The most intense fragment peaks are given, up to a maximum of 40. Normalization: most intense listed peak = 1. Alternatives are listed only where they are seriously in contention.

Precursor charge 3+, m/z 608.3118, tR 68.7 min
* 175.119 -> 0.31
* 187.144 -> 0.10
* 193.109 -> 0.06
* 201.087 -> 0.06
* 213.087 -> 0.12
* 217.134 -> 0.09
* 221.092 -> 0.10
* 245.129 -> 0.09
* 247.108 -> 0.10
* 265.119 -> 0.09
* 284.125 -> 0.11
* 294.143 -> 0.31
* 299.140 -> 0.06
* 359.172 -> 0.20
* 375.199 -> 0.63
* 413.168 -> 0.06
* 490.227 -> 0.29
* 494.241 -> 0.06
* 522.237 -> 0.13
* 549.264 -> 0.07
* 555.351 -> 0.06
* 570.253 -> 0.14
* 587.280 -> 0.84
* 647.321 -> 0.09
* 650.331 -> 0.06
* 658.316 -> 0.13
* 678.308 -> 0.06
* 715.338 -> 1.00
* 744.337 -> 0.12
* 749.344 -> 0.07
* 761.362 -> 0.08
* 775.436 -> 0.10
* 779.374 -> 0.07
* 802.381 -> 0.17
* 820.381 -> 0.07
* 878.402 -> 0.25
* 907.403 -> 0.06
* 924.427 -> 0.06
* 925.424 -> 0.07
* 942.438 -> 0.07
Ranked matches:
#1 KAELLYGVEAAENSNSK | good, 90%
PTMs: none | Formula: C78H127N21O29 | Theoretical neutral mass: 1821.9109 Da | Intensity explained: 6% | From protein: Fusobacterium outer membrane protein family (HMPREF0397_1154, D5RD69) | Protein positions: 1505-1521
Fragment ions:
* 175.119 -> 0.31 <unassigned>
* 187.144 -> 0.10 <unassigned>
* 193.109 -> 0.06 <unassigned>
* 201.087 -> 0.06 <unassigned>
* 213.087 -> 0.12 <unassigned>
* 217.134 -> 0.09 <unassigned>
* 221.092 -> 0.10 <unassigned>
* 245.129 -> 0.09 <unassigned>
* 247.108 -> 0.10 <unassigned>
* 265.119 -> 0.09 <unassigned>
* 284.125 -> 0.11 <unassigned>
* 294.143 -> 0.31 <unassigned>
* 299.140 -> 0.06 <unassigned>
* 359.172 -> 0.20 <unassigned>
* 375.199 -> 0.63 <unassigned>
* 413.168 -> 0.06 <unassigned>
* 490.227 -> 0.29 <unassigned>
* 494.241 -> 0.06 <unassigned>
* 522.237 -> 0.13 <unassigned>
* 549.264 -> 0.07 <y5>
* 555.351 -> 0.06 <b5>
* 570.253 -> 0.14 <unassigned>
* 587.280 -> 0.84 <unassigned>
* 647.321 -> 0.09 <unassigned>
* 650.331 -> 0.06 <unassigned>
* 658.316 -> 0.13 <unassigned>
* 678.308 -> 0.06 <y6>
* 715.338 -> 1.00 <unassigned>
* 744.337 -> 0.12 <unassigned>
* 749.344 -> 0.07 <y7>
* 761.362 -> 0.08 <unassigned>
* 775.436 -> 0.10 <b7>
* 779.374 -> 0.07 <unassigned>
* 802.381 -> 0.17 <unassigned>
* 820.381 -> 0.07 <y8>
* 878.402 -> 0.25 <unassigned>
* 907.403 -> 0.06 <unassigned>
* 924.427 -> 0.06 <unassigned>
* 925.424 -> 0.07 <unassigned>
* 942.438 -> 0.07 <unassigned>
Probable second peptide in the scan: EYKPFNYYGAPDAER (3+), giving 175.119 y1, 375.199 y3, 490.227 y4, 587.280 y5, 658.316 y6, 715.338 y7, 779.374 b6, 878.402 y8, 942.438 b7

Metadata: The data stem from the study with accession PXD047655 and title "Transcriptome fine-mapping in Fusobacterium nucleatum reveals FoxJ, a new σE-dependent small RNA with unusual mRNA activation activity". Organism(s): Fusobacterium nucleatum subsp. nucleatum ATCC 23726. Peptides were generated by digestion with trypsin. Mass spectrometer Orbitrap Fusion, fragmentation HCD.